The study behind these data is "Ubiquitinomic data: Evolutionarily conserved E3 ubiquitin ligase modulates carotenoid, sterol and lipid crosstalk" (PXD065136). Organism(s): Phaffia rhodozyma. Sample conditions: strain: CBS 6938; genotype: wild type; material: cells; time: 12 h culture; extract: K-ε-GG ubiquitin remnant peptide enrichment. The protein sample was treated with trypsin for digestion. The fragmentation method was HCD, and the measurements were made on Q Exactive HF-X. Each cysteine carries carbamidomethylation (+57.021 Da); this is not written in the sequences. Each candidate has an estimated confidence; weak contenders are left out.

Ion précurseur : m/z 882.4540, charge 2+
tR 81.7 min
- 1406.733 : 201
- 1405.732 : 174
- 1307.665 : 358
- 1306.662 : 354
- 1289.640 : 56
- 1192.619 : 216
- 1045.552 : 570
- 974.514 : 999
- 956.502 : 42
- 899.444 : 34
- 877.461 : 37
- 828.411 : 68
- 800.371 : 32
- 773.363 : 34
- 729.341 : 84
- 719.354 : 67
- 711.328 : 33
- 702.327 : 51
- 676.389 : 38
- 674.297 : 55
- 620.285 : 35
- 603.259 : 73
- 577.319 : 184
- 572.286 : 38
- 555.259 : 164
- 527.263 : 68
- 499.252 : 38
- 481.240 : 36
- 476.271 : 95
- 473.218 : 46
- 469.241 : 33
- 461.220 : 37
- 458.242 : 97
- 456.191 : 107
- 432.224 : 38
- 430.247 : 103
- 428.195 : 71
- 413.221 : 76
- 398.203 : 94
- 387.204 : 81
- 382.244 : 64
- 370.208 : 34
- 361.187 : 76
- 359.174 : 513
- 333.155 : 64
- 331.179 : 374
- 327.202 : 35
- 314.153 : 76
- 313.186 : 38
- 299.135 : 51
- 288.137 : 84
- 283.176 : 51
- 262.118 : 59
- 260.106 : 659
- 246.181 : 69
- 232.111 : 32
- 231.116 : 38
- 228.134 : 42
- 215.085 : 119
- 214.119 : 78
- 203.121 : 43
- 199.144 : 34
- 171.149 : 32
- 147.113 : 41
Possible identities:
- AGMVVNFAPSNVTTEVK	99%
Modifications: none; Calculated mass: 1762.8924 Da; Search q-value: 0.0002; Measured neutral mass: 1762.893 Da; Order taken from the database: A1-M3, S10-N11, T14-E15
Fragment assignments:
147.113 y1+
246.181 y2+
476.271 y4+
577.319 y5+
676.389 y6+
877.461 y8+
974.514 y9+
1045.552 y10+
1192.619 y11+
1306.662 y12+
1405.732 y13+
260.106 b3+
359.174 b4+
458.242 b5+
572.286 b6+
719.354 b7+
956.502 y9-H2O+
1289.640 y12-NH3+
555.259 b6-NH3+
702.327 b7-NH3+
773.363 b8-NH3+
232.111 a3+
331.179 a4+
430.247 a5+
171.149 int. VV-CO
199.144 int. VV
203.121 int. MV-CO
214.119 int. VN
231.116 int. MV
262.118 int. NF
288.137 int. GMV
299.135 int. PSN
313.186 int. VVN
333.155 int. NFA
361.187 int. VNF
387.204 int. GMVV
398.203 int. PSNV
432.224 int. VNFA
499.252 int. PSNVT
1307.665 y12+ M+1
1406.733 y13+ M+1